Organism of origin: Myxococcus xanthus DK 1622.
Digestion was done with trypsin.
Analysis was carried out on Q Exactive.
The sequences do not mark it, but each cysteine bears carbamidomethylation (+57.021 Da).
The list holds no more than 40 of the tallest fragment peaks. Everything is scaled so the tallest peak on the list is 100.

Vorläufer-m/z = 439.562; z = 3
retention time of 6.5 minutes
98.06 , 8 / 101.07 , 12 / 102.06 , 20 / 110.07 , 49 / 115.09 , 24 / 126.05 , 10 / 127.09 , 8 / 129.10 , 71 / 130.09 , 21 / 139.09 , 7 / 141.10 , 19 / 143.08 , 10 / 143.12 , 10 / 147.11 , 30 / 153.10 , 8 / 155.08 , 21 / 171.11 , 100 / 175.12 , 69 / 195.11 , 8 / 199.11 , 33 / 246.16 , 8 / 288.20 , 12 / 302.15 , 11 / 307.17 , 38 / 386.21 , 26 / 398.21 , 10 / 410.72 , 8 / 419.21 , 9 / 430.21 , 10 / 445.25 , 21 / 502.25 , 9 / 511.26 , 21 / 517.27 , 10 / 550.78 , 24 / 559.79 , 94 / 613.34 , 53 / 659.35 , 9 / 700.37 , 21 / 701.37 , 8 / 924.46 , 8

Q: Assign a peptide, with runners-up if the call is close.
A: TPPPSHSPAAAQR
Certainty: 99%

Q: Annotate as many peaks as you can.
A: y1 175.12, y4 445.25, y6 613.34, y6^2+ 307.17, y7 700.37, y9 924.46, y10^2+ 511.26, y11^2+ 559.79, b2 199.11, y10-18^2+ 502.25, y11-18^2+ 550.78, a2 171.11, internal AA-28 115.09, internal AA 143.08, internal PP 195.11, Imm-Q 101.07, Imm-H 110.07

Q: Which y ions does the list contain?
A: y1, y4, y6, y7, y9, y10 and y11.

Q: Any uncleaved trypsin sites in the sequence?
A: There are none.